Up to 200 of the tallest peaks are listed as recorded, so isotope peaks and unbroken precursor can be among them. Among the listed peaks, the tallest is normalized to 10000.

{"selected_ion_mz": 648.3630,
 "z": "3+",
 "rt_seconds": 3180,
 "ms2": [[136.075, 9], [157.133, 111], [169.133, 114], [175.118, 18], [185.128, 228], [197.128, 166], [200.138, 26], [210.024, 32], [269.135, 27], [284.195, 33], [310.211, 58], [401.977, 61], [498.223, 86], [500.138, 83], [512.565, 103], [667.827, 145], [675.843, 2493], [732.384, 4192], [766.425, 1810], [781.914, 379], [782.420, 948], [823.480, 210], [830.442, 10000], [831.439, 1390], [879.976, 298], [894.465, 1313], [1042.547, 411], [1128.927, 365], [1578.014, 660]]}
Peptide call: ALVPVLPSREDFPYAIR [90%]
Modifications: none; Calculated mass: 1942.0676 Da; Bonds covered: 7 of 16; Protein match: Polyribonucleotide nucleotidyltransferase (pnpA, A0AAI8ZJ90); Location: 445-461; Organism: Clavibacter nebraskensis; Observed mass: 1942.067 Da
Labelled peaks: 830.442 y14(2+), 732.384 y12(2+), 675.843 y11(2+), 766.425 y6, 781.914 y13(2+), 879.976 y15(2+), 185.128 b2, 197.128 int. VP, 169.133 int. VP-28, 157.133 a2, 310.211 int. LVP, 284.195 b3, 175.118 y1, 136.075 imm. Y

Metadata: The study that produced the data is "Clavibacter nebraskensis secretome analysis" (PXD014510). Species sampled: Clavibacter nebraskensis NCPPB 2581. Experimental condition: material: bacterial secretome; strain: DOAB232 (weakly aggressive); medium: tomato xylem sap (non-host). The protease used was trypsin. Mass spectrometer: Q Exactive.